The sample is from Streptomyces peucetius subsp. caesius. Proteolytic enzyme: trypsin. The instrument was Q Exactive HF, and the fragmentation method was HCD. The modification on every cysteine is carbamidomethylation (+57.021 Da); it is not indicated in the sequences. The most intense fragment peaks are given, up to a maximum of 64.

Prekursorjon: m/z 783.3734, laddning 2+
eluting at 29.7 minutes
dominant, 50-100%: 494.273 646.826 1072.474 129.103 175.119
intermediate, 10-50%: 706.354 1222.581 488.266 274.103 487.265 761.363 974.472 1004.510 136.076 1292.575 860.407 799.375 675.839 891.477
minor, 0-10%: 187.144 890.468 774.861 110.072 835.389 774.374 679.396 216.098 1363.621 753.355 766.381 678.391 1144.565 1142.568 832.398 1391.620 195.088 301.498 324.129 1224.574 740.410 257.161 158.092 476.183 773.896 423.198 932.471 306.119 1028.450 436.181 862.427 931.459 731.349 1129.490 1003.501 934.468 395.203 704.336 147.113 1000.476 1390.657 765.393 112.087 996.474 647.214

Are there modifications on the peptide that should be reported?
No, none to report.

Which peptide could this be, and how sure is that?
TGDMAVREPDGYVR
Confidence in the match: firm, 99%

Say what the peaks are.
y1 175.12, y4 494.27, y6 706.35, y7 835.39, y11 2+ 646.83, y12 2+ 704.34, b3 274.10, b5 476.18, b7 731.35, b8 860.41, b10 1072.47, b11 1129.49, b12 1292.58, b13 1391.62, y1-NH3 158.09, y2-NH3 257.16, y8-NH3 974.47, y10-NH3 1144.57, y12-NH3 1390.66, a8 832.40, precursor-H2O 2+ 774.37, precursor-NH3 2+ 774.86, imm(R-NH3) 112.09, imm(Y) 136.08

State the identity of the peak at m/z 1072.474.
The signal at m/z 1072.474 is annotated b10: the first 10 residues (TGDMAVREPD), charge 1+.

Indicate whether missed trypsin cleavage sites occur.
1 missed, following R7.

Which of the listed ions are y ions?
y1, y4, y6, y7, y11 and y12.

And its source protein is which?
Acyl-CoA synthetase (OGH68_10980, A0ABY6I4R0), residues 363 to 376.